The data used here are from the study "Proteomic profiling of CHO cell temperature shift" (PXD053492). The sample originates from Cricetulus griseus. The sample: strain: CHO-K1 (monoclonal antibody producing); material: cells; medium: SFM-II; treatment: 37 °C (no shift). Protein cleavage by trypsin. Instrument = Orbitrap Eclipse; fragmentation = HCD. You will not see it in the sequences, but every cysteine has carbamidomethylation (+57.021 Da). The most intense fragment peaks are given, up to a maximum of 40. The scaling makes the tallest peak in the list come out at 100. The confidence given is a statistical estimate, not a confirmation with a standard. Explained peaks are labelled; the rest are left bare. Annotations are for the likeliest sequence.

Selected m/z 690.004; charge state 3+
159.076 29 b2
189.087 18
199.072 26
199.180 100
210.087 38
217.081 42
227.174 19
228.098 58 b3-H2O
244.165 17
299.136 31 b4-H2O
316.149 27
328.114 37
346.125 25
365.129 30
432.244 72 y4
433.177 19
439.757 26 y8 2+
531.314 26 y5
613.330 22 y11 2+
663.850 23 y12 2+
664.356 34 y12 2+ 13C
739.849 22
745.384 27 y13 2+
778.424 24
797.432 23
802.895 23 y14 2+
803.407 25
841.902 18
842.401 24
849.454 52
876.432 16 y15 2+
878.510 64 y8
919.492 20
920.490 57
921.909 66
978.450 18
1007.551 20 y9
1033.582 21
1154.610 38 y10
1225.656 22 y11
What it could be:
#1 ASSAFDYTAFEPHIVPSTK, almost certain
PTMs: none
Bonds covered: 11 of 18
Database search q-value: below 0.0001
Measured neutral mass: 2066.990 Da
Order not fixed by the main ion series: A1-S2, S3-A4, P12-I14, P16-K19